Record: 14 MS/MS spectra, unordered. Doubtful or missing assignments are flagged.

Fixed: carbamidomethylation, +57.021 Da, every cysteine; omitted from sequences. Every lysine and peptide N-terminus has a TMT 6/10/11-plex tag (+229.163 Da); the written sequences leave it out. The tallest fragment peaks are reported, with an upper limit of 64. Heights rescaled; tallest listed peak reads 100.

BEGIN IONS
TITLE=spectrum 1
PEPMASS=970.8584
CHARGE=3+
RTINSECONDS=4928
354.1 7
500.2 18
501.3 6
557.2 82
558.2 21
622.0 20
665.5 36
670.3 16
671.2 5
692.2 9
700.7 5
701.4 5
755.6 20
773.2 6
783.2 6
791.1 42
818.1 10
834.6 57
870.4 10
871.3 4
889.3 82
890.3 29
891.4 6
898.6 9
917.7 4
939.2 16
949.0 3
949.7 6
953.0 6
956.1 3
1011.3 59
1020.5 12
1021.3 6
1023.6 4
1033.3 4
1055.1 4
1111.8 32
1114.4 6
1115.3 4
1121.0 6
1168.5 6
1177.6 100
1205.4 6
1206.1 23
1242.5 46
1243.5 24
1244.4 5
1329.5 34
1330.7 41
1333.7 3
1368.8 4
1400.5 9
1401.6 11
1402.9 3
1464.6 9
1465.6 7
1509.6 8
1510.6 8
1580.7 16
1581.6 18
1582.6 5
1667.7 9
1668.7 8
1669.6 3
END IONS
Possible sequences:
  TLSSEAAPQQPGLAPQAYSLIGPEVR as its M+1 isotope (90%)
Monoisotopic mass: 2908.5497 Da | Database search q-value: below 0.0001
Marked peaks: 1177.6 is b21 2+; 889.3 is b7; 557.2 is y5; 1011.3 is y19 2+ or b18-H2O 2+; 834.6 is y16 2+; 1242.5 is b10; 791.1 is b14 2+; 665.5 is y12 2+; 1329.5 is y12; 890.3 is b7 isotope; 1243.5 is b10 isotope; 1206.1 is b22 2+; 558.2 is y5 isotope; 622.0 is b10 2+; 755.6 is b13 2+; 1581.6 is b14 isotope; 500.2 is y4; 939.2 is b17 2+; 670.3 is y6; 1580.7 is b14; 1020.5 is b18 2+; 870.4 is y8; 1400.5 is y13; 692.2 is y13-NH3 2+ or y13-H2O 2+; 898.6 is y17 2+; 1667.7 is y16; 1509.6 is b13; 1668.7 is y16 isotope; 1510.6 is b13 isotope; 501.3 is y4 isotope; 1121.0 is b20 2+; 1114.4 is b9; 783.2 is y7; 671.2 is y6 isotope; 700.7 is y13 2+; 1033.3 is y9; 1055.1 is b19-H2O 2+; 1115.3 is b9 isotope

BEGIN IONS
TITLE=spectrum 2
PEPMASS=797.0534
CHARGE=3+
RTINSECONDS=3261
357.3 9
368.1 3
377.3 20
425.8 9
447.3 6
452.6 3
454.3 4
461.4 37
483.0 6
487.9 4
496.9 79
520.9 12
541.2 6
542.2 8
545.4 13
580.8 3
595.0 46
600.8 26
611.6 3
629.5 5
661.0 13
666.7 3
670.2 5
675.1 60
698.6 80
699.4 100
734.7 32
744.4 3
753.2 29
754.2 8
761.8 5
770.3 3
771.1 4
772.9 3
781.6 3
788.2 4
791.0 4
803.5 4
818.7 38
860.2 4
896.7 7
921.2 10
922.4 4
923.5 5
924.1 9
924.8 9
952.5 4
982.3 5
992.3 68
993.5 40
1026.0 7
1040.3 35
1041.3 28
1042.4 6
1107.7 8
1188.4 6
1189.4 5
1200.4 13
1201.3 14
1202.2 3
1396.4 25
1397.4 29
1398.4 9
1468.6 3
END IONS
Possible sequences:
  SHSPDPAAPVCPCLQGFYR as its M+1 isotope (99%)
Monoisotopic mass: 2387.1354 Da | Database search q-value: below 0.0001
Marked peaks: 698.6 is y11 2+; 496.9 is b8 2+; 992.3 is b8; 675.1 is b11 2+; 595.0 is b10 2+; 993.5 is b8 isotope; 818.7 is y14 2+; 461.4 is b7 2+; 1040.3 is y8; 734.7 is y12 2+; 753.2 is b5; 1041.3 is y8 isotope; 600.8 is y9 2+; 1396.4 is y11; 377.3 is b5 2+; 545.4 is b9 2+; 1200.4 is y9; 520.9 is y8 2+; 921.2 is b7; 425.8 is b6 2+; 924.8 is y16 2+; 1107.7 is b18 2+; 542.2 is y4; 754.2 is b5 isotope; 1026.0 is b17 2+; 1188.4 is b10; 541.2 is b3; 670.2 is y5; 1189.4 is b10 isotope; 952.5 is b16 2+; 803.5 is b13 2+; 922.4 is b7 isotope

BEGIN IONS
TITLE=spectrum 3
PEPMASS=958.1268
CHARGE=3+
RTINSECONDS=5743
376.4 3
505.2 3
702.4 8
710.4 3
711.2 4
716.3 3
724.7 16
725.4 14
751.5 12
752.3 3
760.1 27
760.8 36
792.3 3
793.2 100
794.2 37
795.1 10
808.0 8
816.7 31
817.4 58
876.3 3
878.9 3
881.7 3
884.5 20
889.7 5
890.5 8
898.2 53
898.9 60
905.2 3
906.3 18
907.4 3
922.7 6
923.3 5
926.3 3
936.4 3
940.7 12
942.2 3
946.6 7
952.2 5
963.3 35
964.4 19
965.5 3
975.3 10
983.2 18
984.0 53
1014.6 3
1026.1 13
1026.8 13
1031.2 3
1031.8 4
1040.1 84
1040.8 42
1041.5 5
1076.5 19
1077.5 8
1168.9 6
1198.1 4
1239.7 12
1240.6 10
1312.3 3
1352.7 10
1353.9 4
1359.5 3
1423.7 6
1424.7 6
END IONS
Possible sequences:
  CDENSTFNNHALYLGLPCCK as its M+1 isotope (85%)
  CDENSTFN[+0.9840]NHALYLGLPCCK (5%)
The 1 Da shift has two readings: isotope or deamidation.
Monoisotopic mass: 2870.3556 Da | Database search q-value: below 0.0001
Marked peaks (top candidate): 793.2 is y4; 1040.1 is b16 2+; 817.4 is b12 2+; 898.2 is b13 2+; 794.2 is y4 isotope; 963.3 is y6; 760.1 is b11 2+; 964.4 is y6 isotope; 1076.5 is y7; 906.3 is y5; 983.2 is b15 2+; 724.7 is b10 2+; 1239.7 is b19-H2O 2+ or y8; 751.5 is b11-H2O 2+; 1352.7 is y9; 1077.5 is y7 isotope; 1424.7 is y10 isotope; 1423.7 is y10; 1353.9 is y9 isotope; 907.4 is y5 isotope; 936.4 is b6; 505.2 is b2

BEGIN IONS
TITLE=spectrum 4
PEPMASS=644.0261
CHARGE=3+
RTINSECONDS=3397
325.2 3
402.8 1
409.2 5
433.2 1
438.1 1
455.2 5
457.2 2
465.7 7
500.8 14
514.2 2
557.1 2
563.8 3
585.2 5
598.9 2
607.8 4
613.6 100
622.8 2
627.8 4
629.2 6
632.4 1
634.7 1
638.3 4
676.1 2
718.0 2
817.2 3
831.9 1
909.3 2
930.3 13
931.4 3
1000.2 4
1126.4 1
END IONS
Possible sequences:
  YNPNVLPVQCT[-18.0106]GK (90%)
Monoisotopic mass: 1929.0548 Da | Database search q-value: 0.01
Marked peaks: 500.8 is y7 2+; 930.3 is b6; 465.7 is b6 2+; 627.8 is b9 2+; 1000.2 is y7; 817.2 is b5; 563.8 is b8 2+; 931.4 is b6 isotope; 676.1 is y4; 1126.4 is b8

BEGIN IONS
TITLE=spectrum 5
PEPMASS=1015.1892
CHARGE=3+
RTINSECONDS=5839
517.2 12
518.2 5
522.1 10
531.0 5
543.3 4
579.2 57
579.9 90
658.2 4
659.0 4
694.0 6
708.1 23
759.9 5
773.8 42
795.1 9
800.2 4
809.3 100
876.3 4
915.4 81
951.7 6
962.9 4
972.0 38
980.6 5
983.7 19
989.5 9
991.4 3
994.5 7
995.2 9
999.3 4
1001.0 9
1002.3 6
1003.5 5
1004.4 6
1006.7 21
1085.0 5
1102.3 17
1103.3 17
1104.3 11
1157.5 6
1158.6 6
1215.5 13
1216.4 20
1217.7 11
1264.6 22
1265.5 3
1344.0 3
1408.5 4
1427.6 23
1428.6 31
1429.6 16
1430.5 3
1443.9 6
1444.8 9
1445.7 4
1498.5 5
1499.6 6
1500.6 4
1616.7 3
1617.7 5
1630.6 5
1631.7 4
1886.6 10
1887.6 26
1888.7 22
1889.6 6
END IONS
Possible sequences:
  EYYKN[+0.9840]GTVMAPDLPEMLDLAGTR (90%)
Monoisotopic mass: 3042.5448 Da | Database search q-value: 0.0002
Marked peaks: 809.3 is b10 2+; 915.4 is y17 2+; 579.2 is b5 2+; 773.8 is b9 2+; 972.0 is b13 2+; 708.1 is b8 2+; 1427.6 is y13; 1102.3 is y10; 1215.5 is y11; 517.2 is y5; 1886.6 is y18; 522.1 is b2; 1157.5 is b5; 1498.5 is y14; 658.2 is b7 2+; 876.3 is y8; 1616.7 is b10

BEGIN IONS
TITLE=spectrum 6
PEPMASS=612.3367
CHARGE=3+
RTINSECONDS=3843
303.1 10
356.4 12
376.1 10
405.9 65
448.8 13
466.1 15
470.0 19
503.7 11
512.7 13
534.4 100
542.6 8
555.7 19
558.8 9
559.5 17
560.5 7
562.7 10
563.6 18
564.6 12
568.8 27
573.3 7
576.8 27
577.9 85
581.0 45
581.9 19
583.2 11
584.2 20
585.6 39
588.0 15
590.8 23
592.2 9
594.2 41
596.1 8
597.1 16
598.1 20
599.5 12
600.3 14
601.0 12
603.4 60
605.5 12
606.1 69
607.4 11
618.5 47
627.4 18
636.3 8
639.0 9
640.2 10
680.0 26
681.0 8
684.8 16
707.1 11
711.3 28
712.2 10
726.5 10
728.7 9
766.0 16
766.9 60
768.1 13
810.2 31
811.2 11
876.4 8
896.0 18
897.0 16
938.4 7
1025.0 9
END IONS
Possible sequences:
  GPTLLVQESVDYQR as its M+1 isotope (99%)
Monoisotopic mass: 1832.9835 Da | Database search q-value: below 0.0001
Marked peaks: 534.4 is b8 2+; 577.9 is b9 2+; 606.1 is prec-H2O 3+; 766.9 is y6; 618.5 is y10 2+; 581.0 is y4; 810.2 is b6; 711.3 is b5; 680.0 is y5; 598.1 is b4; 581.9 is y4 isotope; 627.4 is b10 2+; 896.0 is y7; 684.8 is b11 2+; 466.1 is y3; 512.7 is y8 2+; 448.8 is y7 2+ or y3-NH3; 768.1 is y6 isotope; 811.2 is b6 isotope; 712.2 is b5 isotope; 303.1 is y2; 681.0 is y5 isotope; 938.4 is b7

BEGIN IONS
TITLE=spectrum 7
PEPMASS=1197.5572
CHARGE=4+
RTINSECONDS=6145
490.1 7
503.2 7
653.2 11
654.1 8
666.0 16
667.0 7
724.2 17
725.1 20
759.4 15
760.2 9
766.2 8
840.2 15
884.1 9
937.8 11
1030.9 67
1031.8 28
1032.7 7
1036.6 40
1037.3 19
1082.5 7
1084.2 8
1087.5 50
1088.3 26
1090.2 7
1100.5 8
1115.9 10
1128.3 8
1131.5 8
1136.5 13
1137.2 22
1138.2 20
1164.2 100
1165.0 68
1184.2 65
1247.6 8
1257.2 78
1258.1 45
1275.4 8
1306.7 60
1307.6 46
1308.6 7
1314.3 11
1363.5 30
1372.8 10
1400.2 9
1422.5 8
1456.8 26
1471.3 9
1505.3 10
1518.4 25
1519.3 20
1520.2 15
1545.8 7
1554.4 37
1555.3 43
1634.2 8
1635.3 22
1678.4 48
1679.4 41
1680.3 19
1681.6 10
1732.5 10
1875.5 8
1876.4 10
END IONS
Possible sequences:
  CIYCGFCQEACPVDAIVEGPNFEFSTETHEELLYNK as its M+2 isotope (90%)
Monoisotopic mass: 4784.1949 Da | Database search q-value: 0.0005
Marked peaks: 1164.2 is y17 2+; 1257.2 is y19 2+; 1306.7 is y20 2+; 1087.5 is b16 2+; 1678.4 is b11; 1679.4 is b11 isotope; 1036.6 is y25 3+; 1554.4 is y25 2+; 1363.5 is y21 2+; 1518.4 is b10; 1137.2 is y7; 1519.3 is b10 isotope; 724.2 is b9 2+; 666.0 is b3; 653.2 is y3; 937.8 is b13 2+; 1505.3 is y24 2+; 766.2 is y4; 1634.2 is y26 2+; 667.0 is b3 isotope; 503.2 is b2; 490.1 is y2

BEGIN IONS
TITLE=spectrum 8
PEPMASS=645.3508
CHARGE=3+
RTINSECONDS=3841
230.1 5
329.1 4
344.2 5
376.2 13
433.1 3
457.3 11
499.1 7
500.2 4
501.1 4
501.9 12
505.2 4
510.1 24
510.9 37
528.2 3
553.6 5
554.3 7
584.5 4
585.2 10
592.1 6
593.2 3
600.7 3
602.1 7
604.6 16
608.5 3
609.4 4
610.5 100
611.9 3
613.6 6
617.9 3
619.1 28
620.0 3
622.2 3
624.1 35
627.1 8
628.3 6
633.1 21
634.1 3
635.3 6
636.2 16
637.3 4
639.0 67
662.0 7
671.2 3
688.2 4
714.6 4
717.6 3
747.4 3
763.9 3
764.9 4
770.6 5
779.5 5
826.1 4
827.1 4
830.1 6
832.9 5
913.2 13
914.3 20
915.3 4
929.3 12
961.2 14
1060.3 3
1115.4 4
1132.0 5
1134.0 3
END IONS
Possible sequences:
  VAVPTESPGTGDSEK as its M+2 isotope (99%)
Monoisotopic mass: 1931.0253 Da | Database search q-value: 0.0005
Marked peaks: 510.1 is y8 2+; 604.6 is b11-H2O 2+ or b11-NH3 2+; 913.2 is b7; 376.2 is y1; 457.3 is b7 2+; 585.2 is b10 2+; 499.1 is b3; 592.1 is y3; 553.6 is y9 2+; 329.1 is b1; 505.2 is y2

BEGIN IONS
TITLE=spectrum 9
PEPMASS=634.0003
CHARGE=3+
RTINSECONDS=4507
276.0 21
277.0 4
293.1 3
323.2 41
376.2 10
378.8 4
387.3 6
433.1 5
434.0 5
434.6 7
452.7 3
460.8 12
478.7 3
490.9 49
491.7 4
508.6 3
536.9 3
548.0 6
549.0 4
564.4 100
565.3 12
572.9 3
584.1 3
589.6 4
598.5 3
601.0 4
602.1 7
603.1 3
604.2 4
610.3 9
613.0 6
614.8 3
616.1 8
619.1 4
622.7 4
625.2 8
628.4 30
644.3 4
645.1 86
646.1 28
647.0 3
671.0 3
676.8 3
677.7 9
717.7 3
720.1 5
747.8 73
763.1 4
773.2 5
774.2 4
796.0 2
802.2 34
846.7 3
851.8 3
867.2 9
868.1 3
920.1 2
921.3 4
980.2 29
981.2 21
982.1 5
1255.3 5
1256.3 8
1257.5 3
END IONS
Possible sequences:
  ACCVFIFQPN[+0.9840]GK (98%)
Monoisotopic mass: 1898.9789 Da | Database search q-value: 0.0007
Marked peaks: 564.4 is b7 2+; 645.1 is y4; 490.9 is b6 2+; 323.2 is y4 2+; 980.2 is b6; 646.1 is y4 isotope; 981.2 is b6 isotope; 460.8 is y6 2+ or b2; 376.2 is y1; 867.2 is b5; 548.0 is y3; 1255.3 is b8; 773.2 is y5; 676.8 is b9 2+; 868.1 is b5 isotope

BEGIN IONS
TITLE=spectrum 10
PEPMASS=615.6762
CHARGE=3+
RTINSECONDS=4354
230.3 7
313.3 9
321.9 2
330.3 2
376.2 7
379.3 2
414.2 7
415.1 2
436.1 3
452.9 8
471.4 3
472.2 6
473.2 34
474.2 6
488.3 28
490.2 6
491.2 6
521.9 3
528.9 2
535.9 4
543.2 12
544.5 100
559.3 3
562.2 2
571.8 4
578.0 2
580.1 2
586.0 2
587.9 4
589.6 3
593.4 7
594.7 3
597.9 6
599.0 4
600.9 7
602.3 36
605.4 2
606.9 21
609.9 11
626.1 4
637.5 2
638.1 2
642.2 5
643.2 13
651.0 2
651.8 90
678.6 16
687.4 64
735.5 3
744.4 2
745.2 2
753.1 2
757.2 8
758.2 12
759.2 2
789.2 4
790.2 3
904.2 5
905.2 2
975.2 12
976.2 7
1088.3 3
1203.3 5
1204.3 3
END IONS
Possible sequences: none found

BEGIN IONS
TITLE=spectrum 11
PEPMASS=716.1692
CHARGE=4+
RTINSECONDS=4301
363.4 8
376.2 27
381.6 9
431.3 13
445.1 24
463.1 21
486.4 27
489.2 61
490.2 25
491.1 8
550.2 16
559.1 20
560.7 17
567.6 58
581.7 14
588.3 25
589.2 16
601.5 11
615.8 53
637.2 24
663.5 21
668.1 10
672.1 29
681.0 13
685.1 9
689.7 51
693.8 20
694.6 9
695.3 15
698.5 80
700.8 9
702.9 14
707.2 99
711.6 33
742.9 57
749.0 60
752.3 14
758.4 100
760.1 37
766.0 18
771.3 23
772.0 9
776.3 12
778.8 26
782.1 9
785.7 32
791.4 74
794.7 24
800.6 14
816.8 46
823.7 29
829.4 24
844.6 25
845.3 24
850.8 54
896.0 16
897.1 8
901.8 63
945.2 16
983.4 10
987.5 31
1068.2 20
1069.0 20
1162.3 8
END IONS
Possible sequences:
  VWVKPGAEQSFLYGNHVLK as its M+2 isotope (98%)
Monoisotopic mass: 2858.6416 Da | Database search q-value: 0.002
Marked peaks: 707.2 is y4-H2O; 791.4 is b17 3+; 489.2 is y2; 486.4 is b4 2+; 376.2 is y1; 490.2 is y2 isotope; 844.6 is b11 2+ or y18 3+; 588.3 is y3; 771.3 is b10 2+; 663.5 is b8 2+; 1068.2 is b15 2+; 945.2 is y15 2+; 363.4 is y4 2+

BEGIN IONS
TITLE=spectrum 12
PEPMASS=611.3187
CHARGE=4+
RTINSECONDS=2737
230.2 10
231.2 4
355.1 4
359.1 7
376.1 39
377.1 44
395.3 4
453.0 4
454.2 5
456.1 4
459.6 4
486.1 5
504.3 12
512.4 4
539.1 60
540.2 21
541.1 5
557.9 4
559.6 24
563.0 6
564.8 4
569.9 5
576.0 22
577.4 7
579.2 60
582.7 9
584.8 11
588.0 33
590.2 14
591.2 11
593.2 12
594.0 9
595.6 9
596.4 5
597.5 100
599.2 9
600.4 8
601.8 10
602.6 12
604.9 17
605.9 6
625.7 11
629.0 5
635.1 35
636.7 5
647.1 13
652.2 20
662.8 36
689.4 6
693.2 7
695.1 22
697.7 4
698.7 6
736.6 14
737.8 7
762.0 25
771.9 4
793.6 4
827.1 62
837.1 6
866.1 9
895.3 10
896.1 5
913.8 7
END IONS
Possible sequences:
  EPGRYTFEDAQEHIYK as its M+1 isotope (99%)
Monoisotopic mass: 2440.2429 Da | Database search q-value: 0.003
Marked peaks: 597.5 is b13 3+; 827.1 is b12 2+; 539.1 is y2; 376.1 is y1; 662.8 is b9 2+ or y14 3+; 635.1 is b14 3+; 762.0 is b11 2+; 695.1 is y15 3+; 540.2 is y2 isotope; 652.2 is y3; 895.3 is b13 2+; 456.1 is b2

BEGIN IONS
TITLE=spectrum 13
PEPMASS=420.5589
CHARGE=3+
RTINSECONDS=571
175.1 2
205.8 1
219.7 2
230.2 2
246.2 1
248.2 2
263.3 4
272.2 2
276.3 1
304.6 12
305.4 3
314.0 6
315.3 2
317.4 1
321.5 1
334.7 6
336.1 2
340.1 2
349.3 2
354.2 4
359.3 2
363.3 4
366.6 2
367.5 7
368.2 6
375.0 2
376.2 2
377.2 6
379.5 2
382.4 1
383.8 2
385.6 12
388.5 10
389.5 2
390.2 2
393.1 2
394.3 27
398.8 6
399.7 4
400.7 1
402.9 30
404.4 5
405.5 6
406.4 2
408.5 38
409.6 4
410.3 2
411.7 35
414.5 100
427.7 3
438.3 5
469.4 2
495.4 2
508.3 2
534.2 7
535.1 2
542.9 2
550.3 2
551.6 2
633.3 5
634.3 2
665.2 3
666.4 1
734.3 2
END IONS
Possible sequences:
  AHSTVETER as its M+1 isotope (98%)
Monoisotopic mass: 1257.6516 Da | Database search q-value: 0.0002
Marked peaks: 414.5 is prec-H2O 3+; 411.7 is y7 2+; 304.6 is b4-H2O 2+; 633.3 is y5; 438.3 is b2; 363.3 is b5 2+; 427.7 is b6 2+; 175.1 is y1; 542.9 is b8 2+; 634.3 is y5 isotope

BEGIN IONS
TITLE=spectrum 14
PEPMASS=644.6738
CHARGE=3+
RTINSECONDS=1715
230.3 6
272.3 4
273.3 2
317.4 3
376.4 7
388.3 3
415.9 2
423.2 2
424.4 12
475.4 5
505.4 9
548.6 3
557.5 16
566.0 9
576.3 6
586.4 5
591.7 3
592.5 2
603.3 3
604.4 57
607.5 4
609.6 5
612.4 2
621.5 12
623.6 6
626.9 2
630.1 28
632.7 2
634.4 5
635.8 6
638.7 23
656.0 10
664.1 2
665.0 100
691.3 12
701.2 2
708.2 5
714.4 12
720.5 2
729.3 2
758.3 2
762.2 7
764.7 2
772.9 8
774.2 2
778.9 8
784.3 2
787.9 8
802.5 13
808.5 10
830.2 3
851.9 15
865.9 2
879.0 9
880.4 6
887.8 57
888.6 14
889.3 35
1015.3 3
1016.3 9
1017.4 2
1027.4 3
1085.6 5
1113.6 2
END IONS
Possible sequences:
  SASEPTPGERGEEK (99%)
Monoisotopic mass: 1931.0002 Da | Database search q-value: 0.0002
Marked peaks: 665.0 is y10 2+; 604.4 is b4; 638.7 is prec-H2O 3+; 802.5 is b6; 621.5 is b10 2+; 424.4 is y5 2+; 691.3 is y4; 714.4 is b12 2+; 808.5 is y13 2+; 656.0 is y10-H2O 2+; 505.4 is y2; 566.0 is y8 2+; 772.9 is y12 2+; 778.9 is b13 2+; 376.4 is y1; 634.4 is y3; 475.4 is b3; 586.4 is b4-H2O; 1085.6 is b9; 388.3 is b2; 317.4 is b1

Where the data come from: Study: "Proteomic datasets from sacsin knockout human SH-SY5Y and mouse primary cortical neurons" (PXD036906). The sample is from Mus musculus. The proteins had been digested by trypsin. Frag. method: CID. Fragments were measured at unit resolution, so match them within 0.5 m/z.